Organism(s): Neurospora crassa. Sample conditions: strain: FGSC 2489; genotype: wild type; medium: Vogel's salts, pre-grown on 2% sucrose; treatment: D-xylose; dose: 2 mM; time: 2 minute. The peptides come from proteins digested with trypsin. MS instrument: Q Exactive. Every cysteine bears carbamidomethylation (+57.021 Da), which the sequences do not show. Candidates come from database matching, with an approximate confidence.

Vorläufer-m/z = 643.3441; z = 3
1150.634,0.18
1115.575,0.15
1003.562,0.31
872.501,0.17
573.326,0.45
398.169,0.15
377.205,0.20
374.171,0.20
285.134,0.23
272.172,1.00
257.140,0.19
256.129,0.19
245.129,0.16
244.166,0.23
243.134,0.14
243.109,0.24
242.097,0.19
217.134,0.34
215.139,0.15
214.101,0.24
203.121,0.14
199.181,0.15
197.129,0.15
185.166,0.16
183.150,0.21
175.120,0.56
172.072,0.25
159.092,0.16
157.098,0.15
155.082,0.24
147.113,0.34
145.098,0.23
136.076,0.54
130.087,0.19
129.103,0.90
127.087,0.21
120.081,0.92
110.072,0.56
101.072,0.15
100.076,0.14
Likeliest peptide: VGGPFELIDQNGKPVTEK
Estimated confidence: good
PTMs: none; Chemical formula: C86H138N22O28; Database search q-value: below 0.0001; Species: Neurospora crassa; Precursor neutral mass: 1927.010 Da; Order not shown by the fragments: V1-G2, G3-I8, D9-K13, P14-V15, T16-E17
Fragment assignments:
1150.634,0.18 "n/a"
1115.575,0.15 "y10"
1003.562,0.31 "n/a"
872.501,0.17 "n/a"
573.326,0.45 "y5"
398.169,0.15 "n/a"
377.205,0.20 "y3"
374.171,0.20 "internal PFE"
285.134,0.23 "n/a"
272.172,1.00 "n/a"
257.140,0.19 "n/a"
256.129,0.19 "n/a"
245.129,0.16 "n/a"
244.166,0.23 "n/a"
243.134,0.14 "n/a"
243.109,0.24 "n/a"
242.097,0.19 "n/a"
217.134,0.34 "n/a"
215.139,0.15 "n/a"
214.101,0.24 "n/a"
203.121,0.14 "n/a"
199.181,0.15 "n/a"
197.129,0.15 "n/a"
185.166,0.16 "n/a"
183.150,0.21 "n/a"
175.120,0.56 "n/a"
172.072,0.25 "n/a"
159.092,0.16 "n/a"
157.098,0.15 "b2"
155.082,0.24 "n/a"
147.113,0.34 "y1"
145.098,0.23 "n/a"
136.076,0.54 "n/a"
130.087,0.19 "y1-NH3"
129.103,0.90 "a2"
127.087,0.21 "n/a"
120.081,0.92 "Imm-F"
110.072,0.56 "n/a"
101.072,0.15 "Imm-Q"
100.076,0.14 "n/a"